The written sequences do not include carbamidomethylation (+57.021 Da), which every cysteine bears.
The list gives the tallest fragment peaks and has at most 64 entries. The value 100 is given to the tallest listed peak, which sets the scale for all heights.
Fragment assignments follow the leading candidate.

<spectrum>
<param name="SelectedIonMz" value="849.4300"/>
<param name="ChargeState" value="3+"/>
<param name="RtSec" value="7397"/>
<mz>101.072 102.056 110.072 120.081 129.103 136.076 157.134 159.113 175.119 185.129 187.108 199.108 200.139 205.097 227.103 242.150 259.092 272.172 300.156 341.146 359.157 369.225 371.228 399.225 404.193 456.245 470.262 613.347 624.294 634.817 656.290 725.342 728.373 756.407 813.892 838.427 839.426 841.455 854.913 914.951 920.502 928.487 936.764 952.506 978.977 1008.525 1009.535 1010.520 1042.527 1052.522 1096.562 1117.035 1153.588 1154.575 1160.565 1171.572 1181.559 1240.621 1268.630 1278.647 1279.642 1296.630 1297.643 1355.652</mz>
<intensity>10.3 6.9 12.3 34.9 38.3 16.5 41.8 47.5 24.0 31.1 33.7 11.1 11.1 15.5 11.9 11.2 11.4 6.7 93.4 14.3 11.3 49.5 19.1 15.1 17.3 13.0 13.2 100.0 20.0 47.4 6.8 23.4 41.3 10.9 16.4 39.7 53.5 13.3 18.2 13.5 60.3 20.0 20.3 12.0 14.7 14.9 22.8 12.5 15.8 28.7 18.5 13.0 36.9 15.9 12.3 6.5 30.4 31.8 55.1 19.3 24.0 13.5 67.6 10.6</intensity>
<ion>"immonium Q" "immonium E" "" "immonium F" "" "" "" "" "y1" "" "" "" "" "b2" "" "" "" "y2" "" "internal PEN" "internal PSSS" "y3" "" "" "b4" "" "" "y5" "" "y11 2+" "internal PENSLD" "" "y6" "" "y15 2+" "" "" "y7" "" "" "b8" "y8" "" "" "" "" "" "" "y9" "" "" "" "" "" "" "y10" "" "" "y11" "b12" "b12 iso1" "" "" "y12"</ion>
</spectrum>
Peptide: FGAQFKLQPSSSPENSLDPFPPR
Confidence in the match: 0.99
PTMs: none | Elemental formula: C116H172N30O35 | Calculated monoisotopic mass: 2545.2601 Da | Intensity explained: 39% | Bonds covered: 14 of 22 | Precursor neutral mass: 2545.268 Da | Residues the ladder does not order: F1-G2, A3-Q4, F5-Q8, P9-S11, P19-F20

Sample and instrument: This sample is of Homo sapiens origin. Conditions of this sample: strain: K562; material: cytoplasmic fraction; extract: total protein; method: nanoLC-MS/MS Q Exactive Plus, data-dependent. The enzyme used for digestion was trypsin. Fragmented using HCD.